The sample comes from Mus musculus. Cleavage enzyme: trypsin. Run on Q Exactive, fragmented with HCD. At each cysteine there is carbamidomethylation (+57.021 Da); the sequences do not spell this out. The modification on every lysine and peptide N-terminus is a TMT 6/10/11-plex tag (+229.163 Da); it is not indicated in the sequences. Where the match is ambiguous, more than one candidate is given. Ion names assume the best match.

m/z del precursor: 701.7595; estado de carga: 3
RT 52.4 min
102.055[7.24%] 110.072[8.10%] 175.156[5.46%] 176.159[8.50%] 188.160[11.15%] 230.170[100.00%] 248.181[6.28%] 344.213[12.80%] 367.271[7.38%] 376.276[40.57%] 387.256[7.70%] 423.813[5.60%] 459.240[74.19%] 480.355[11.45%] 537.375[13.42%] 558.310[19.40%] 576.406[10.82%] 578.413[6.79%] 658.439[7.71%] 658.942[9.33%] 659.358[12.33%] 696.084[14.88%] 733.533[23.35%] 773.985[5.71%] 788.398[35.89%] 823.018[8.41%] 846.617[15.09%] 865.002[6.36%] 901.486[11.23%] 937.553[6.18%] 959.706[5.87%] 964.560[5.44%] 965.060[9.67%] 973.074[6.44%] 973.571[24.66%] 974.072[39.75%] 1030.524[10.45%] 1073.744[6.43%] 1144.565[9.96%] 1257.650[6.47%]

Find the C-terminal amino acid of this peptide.
K = lysine.

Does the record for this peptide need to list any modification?
No, none.

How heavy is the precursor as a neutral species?
2102.257 Da, i.e. (m/z − 1.00728) × 3.

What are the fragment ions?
[(376.276, "y1 +K"), (733.533, "y2 +K"), (367.271, "y2^2+"), (846.617, "y3 +I"), (423.813, "y3^2+"), (959.706, "y4 +L"), (480.355, "y4^2+"), (1073.744, "y5 +N"), (537.375, "y5^2+"), (658.439, "y7^2+ +LE"), (823.018, "y10^2+ +VTE"), (344.213, "b1 +N"), (459.240, "b2 +D"), (558.310, "b3 +V"), (659.358, "b4 +T"), (788.398, "b5 +E"), (901.486, "b6 +L"), (1030.524, "b7 +E"), (1144.565, "b8 +N"), (1257.650, "b9 +L"), (696.084, "parent-NH3^3+"), (102.055, "imm(E)"), (230.170, "tag ion"), (658.942, "y7^2+ isotope")]

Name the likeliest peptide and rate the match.
NDVTELENLIKK
Match confidence: 99%

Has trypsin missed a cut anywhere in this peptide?
missed=1; after K11.

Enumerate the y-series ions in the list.
y1, y2, y3, y4, y5, y7 and y10.

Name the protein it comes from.
Swi5-dependent recombination DNA repair protein 1 homolog (Sfr1, Q8BP27), residues 256 to 267.